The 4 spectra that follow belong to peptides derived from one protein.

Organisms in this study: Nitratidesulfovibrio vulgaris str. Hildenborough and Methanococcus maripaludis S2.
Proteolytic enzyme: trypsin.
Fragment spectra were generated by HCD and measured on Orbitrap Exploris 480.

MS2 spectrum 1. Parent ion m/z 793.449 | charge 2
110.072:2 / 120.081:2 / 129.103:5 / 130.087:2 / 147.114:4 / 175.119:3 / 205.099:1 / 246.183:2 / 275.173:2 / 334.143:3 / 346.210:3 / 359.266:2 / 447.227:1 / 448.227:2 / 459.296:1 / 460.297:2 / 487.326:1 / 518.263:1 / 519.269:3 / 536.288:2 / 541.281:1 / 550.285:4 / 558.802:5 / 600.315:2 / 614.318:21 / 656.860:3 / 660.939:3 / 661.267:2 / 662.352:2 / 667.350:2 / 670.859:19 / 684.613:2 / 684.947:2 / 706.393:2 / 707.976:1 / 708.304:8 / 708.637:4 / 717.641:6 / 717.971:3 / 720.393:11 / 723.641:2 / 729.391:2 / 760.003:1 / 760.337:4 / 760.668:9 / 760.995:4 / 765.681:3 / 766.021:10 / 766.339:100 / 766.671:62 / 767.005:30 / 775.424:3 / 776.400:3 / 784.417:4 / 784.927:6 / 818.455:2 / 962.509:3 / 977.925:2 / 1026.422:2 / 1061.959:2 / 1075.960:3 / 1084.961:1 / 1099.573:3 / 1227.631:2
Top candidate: RQAYSVLGSHQLVK - very high
Peak labels:
110.072:2 imm. H / 120.081:2 unassigned / 129.103:5 y1-18 / 130.087:2 y1-17 / 147.114:4 y1 / 175.119:3 unassigned / 205.099:1 unassigned / 246.183:2 y2 / 275.173:2 unassigned / 334.143:3 unassigned / 346.210:3 unassigned / 359.266:2 y3 / 447.227:1 unassigned / 448.227:2 unassigned / 459.296:1 unassigned / 460.297:2 unassigned / 487.326:1 y4 / 518.263:1 unassigned / 519.269:3 b4 / 536.288:2 unassigned / 541.281:1 b10-18^2 / 550.285:4 b10^2 / 558.802:5 unassigned / 600.315:2 unassigned / 614.318:21 b11^2 / 656.860:3 unassigned / 660.939:3 unassigned / 661.267:2 unassigned / 662.352:2 b12-17^2 / 667.350:2 unassigned / 670.859:19 b12^2 / 684.613:2 unassigned / 684.947:2 unassigned / 706.393:2 y13-18^2 / 707.976:1 unassigned / 708.304:8 unassigned / 708.637:4 unassigned / 717.641:6 unassigned / 717.971:3 unassigned / 720.393:11 b13^2 / 723.641:2 unassigned / 729.391:2 unassigned / 760.003:1 unassigned / 760.337:4 unassigned / 760.668:9 unassigned / 760.995:4 unassigned / 765.681:3 unassigned / 766.021:10 unassigned / 766.339:100 unassigned / 766.671:62 unassigned / 767.005:30 unassigned / 775.424:3 unassigned / 776.400:3 unassigned / 784.417:4 unassigned / 784.927:6 precursor-17^2 / 818.455:2 b7 / 962.509:3 b9 / 977.925:2 unassigned / 1026.422:2 unassigned / 1061.959:2 unassigned / 1075.960:3 unassigned / 1084.961:1 unassigned / 1099.573:3 b10 / 1227.631:2 b11

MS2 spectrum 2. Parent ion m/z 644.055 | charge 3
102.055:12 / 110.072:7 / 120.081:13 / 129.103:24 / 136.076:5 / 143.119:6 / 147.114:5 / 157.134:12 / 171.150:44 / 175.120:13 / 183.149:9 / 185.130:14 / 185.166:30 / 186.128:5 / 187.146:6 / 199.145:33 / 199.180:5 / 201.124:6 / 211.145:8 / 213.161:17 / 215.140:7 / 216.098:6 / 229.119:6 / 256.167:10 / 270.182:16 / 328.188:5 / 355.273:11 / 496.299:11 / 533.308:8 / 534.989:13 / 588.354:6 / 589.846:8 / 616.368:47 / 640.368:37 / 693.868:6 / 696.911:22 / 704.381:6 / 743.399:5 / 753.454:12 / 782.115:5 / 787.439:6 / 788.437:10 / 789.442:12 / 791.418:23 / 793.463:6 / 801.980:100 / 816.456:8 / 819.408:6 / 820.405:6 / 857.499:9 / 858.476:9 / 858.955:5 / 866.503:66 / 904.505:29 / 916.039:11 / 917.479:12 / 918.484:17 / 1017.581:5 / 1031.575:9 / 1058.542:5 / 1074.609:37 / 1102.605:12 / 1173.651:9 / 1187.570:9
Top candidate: VVEPLITLALRNDLHAR - high
Peak labels:
102.055:12 imm. E / 110.072:7 imm. H / 120.081:13 unassigned / 129.103:24 unassigned / 136.076:5 unassigned / 143.119:6 unassigned / 147.114:5 unassigned / 157.134:12 int. LA-28 / 171.150:44 a2 / 175.120:13 y1 / 183.149:9 int. PL-28 / 185.130:14 int. LA / 185.166:30 unassigned / 186.128:5 unassigned / 187.146:6 int. IT-28 / 199.145:33 b2 / 199.180:5 unassigned / 201.124:6 int. VE-28 / 211.145:8 int. PL / 213.161:17 unassigned / 215.140:7 int. IT / 216.098:6 unassigned / 229.119:6 int. VE / 256.167:10 unassigned / 270.182:16 unassigned / 328.188:5 b3 / 355.273:11 unassigned / 496.299:11 y4 / 533.308:8 y9^2 / 534.989:13 y14^3 / 588.354:6 unassigned / 589.846:8 y10^2 / 616.368:47 unassigned / 640.368:37 y11^2 / 693.868:6 unassigned / 696.911:22 y12^2 / 704.381:6 unassigned / 743.399:5 unassigned / 753.454:12 y13^2 / 782.115:5 unassigned / 787.439:6 unassigned / 788.437:10 unassigned / 789.442:12 unassigned / 791.418:23 unassigned / 793.463:6 y14-17^2 / 801.980:100 y14^2 / 816.456:8 unassigned / 819.408:6 unassigned / 820.405:6 unassigned / 857.499:9 y15-18^2 / 858.476:9 unassigned / 858.955:5 unassigned / 866.503:66 y15^2 / 904.505:29 unassigned / 916.039:11 y16^2 / 917.479:12 unassigned / 918.484:17 unassigned / 1017.581:5 unassigned / 1031.575:9 unassigned / 1058.542:5 unassigned / 1074.609:37 unassigned / 1102.605:12 unassigned / 1173.651:9 unassigned / 1187.570:9 unassigned

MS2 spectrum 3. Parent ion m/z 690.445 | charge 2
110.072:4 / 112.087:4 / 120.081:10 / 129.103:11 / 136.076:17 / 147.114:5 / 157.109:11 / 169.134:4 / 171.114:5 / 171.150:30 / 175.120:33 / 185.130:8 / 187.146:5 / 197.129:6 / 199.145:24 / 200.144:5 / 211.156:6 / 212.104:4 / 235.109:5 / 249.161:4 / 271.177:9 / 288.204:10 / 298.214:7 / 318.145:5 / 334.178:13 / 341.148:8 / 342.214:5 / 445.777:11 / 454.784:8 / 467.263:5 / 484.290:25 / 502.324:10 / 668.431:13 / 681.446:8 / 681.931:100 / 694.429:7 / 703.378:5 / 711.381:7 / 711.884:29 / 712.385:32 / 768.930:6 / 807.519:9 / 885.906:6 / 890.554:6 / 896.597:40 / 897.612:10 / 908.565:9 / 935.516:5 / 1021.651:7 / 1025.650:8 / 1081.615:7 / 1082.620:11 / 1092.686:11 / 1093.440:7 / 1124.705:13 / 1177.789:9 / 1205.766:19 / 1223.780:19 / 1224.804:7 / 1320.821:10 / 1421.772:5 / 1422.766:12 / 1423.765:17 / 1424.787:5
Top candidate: RVVEPLITLALR - very high
Peak labels:
110.072:4 unassigned / 112.087:4 imm. R-17 / 120.081:10 unassigned / 129.103:11 unassigned / 136.076:17 unassigned / 147.114:5 unassigned / 157.109:11 y1-18 / 169.134:4 unassigned / 171.114:5 unassigned / 171.150:30 int. VV-28 / 175.120:33 y1 / 185.130:8 int. LA / 187.146:5 unassigned / 197.129:6 unassigned / 199.145:24 int. VV / 200.144:5 unassigned / 211.156:6 unassigned / 212.104:4 unassigned / 235.109:5 unassigned / 249.161:4 unassigned / 271.177:9 y2-17 / 288.204:10 y2 / 298.214:7 int. LAL / 318.145:5 unassigned / 334.178:13 unassigned / 341.148:8 unassigned / 342.214:5 y3-17 / 445.777:11 b8-18^2 / 454.784:8 b8^2 / 467.263:5 b4-17 / 484.290:25 b4 / 502.324:10 b9-18^2 / 668.431:13 unassigned / 681.446:8 precursor-18^2 / 681.931:100 precursor-17^2 / 694.429:7 b6 / 703.378:5 unassigned / 711.381:7 unassigned / 711.884:29 unassigned / 712.385:32 unassigned / 768.930:6 unassigned / 807.519:9 b7 / 885.906:6 unassigned / 890.554:6 b8-18 / 896.597:40 y8 / 897.612:10 unassigned / 908.565:9 b8 / 935.516:5 unassigned / 1021.651:7 b9 / 1025.650:8 y9 / 1081.615:7 unassigned / 1082.620:11 unassigned / 1092.686:11 b10 / 1093.440:7 unassigned / 1124.705:13 y10 / 1177.789:9 unassigned / 1205.766:19 b11 / 1223.780:19 y11 / 1224.804:7 unassigned / 1320.821:10 unassigned / 1421.772:5 unassigned / 1422.766:12 unassigned / 1423.765:17 unassigned / 1424.787:5 unassigned

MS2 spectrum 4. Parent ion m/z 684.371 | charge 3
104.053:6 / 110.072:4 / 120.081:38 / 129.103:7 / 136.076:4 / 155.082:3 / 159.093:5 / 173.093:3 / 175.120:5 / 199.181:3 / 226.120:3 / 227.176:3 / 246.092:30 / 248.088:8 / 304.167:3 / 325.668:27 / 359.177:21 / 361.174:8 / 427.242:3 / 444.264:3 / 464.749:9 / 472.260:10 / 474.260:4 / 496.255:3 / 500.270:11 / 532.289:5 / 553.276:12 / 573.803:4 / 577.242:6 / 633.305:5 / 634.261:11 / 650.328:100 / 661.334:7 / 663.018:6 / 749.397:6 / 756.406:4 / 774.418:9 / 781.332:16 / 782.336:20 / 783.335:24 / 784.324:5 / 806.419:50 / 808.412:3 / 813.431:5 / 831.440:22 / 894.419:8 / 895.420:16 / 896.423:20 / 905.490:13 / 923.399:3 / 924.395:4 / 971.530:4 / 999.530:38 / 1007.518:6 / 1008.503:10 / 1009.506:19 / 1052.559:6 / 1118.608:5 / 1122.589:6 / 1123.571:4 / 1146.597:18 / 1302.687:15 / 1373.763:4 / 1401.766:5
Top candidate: RLFDEIGPAFVGVPGGYTR - high
Peak labels:
104.053:6 unassigned / 110.072:4 unassigned / 120.081:38 imm. F / 129.103:7 unassigned / 136.076:4 imm. Y / 155.082:3 int. GP / 159.093:5 unassigned / 173.093:3 unassigned / 175.120:5 y1 / 199.181:3 unassigned / 226.120:3 int. GPA / 227.176:3 unassigned / 246.092:30 unassigned / 248.088:8 unassigned / 304.167:3 int. FVG / 325.668:27 y6^2 / 359.177:21 unassigned / 361.174:8 unassigned / 427.242:3 unassigned / 444.264:3 unassigned / 464.749:9 b8^2 / 472.260:10 int. PAFVG / 474.260:4 unassigned / 496.255:3 y4 / 500.270:11 b9^2 / 532.289:5 b4 / 553.276:12 y5 / 573.803:4 b10^2 / 577.242:6 unassigned / 633.305:5 y6-17 / 634.261:11 unassigned / 650.328:100 y6 / 661.334:7 b5 / 663.018:6 unassigned / 749.397:6 y7 / 756.406:4 b6-18 / 774.418:9 b6 / 781.332:16 unassigned / 782.336:20 unassigned / 783.335:24 unassigned / 784.324:5 unassigned / 806.419:50 y8 / 808.412:3 unassigned / 813.431:5 b7-18 / 831.440:22 b7 / 894.419:8 unassigned / 895.420:16 unassigned / 896.423:20 unassigned / 905.490:13 y9 / 923.399:3 unassigned / 924.395:4 unassigned / 971.530:4 a9 / 999.530:38 b9 / 1007.518:6 unassigned / 1008.503:10 unassigned / 1009.506:19 unassigned / 1052.559:6 y10 / 1118.608:5 a10 / 1122.589:6 unassigned / 1123.571:4 unassigned / 1146.597:18 b10 / 1302.687:15 b12 / 1373.763:4 a13 / 1401.766:5 b13

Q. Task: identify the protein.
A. Large ribosomal subunit protein bL17 (rplQ, Q72CF3, Nitratidesulfovibrio vulgaris).

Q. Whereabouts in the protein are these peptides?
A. RVVEPLITLALR (46-57), VVEPLITLALRNDLHAR (47-63), RQAYSVLGSHQLVK (64-77), RLFDEIGPAFVGVPGGYTR (78-96).

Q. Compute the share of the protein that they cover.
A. They account for 51 of the protein's 133 residues (38%).